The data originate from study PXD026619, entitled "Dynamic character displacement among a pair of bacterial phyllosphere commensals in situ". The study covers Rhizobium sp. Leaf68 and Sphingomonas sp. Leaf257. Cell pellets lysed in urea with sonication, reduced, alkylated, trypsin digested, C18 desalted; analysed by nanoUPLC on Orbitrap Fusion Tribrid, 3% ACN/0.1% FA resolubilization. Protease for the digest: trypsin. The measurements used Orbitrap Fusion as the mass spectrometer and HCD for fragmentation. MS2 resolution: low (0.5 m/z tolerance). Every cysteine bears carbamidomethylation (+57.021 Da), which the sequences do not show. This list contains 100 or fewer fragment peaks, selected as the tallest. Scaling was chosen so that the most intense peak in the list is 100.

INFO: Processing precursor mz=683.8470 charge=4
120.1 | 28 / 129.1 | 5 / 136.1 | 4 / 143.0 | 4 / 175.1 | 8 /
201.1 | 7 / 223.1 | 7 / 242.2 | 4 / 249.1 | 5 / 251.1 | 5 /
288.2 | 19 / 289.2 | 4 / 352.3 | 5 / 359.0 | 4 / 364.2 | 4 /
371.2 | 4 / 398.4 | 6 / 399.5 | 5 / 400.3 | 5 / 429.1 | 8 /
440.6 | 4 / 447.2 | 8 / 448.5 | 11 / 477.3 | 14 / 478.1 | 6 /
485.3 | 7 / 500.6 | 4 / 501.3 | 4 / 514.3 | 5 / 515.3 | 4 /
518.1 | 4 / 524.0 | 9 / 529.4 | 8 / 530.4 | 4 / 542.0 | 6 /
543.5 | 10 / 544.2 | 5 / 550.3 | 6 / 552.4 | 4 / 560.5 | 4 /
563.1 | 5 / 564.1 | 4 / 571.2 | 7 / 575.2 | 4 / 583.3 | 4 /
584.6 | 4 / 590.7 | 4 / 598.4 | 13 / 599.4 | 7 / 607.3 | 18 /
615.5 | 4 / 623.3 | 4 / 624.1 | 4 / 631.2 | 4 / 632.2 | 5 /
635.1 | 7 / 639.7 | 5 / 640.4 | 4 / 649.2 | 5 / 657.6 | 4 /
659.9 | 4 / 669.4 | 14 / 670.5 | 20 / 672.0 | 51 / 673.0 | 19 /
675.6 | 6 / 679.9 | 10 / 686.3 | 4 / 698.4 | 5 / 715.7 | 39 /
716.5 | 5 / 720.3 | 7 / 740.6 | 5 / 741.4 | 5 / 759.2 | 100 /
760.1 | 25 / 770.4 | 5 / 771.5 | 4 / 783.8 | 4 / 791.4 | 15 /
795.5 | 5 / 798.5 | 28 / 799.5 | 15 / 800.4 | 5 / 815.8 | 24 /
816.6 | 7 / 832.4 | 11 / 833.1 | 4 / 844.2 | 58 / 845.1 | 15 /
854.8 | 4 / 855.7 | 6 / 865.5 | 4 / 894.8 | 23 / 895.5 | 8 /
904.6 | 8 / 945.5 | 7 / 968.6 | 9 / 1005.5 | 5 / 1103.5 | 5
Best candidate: ARAGEIAEFTGISSPYEAPDRPEIR (confident, 99%)
Modified residues: none | Chemical formula: C119H186N34O40 | Monoisotopic mass: 2731.3566 Da | Precursor mass error: +0.9 ppm | Bond coverage: 13 of 24 | Protein: Multifunctional fusion protein (cysN, A0A7Y7QU19) | Protein positions: 586-610 | Order taken from the database: A1-E5, G11-I12, P15-D20, P22-E23
Peak annotations:
120.1,immonium F
136.1,immonium Y
175.1,y1
288.2,y2
477.3,y8 2+ or y12 3+
485.3,b5
514.3,y4
524.0,b10 2+
598.4,b6
669.4,b7
670.5,y5
672.0,y11 2+
715.7,y12 2+
759.2,y13 2+
798.5,b8
799.5,b8 13C
815.8,y14 2+ or b23 3+
844.2,y15 2+
865.5,y7-NH3
894.8,y16 2+
945.5,b9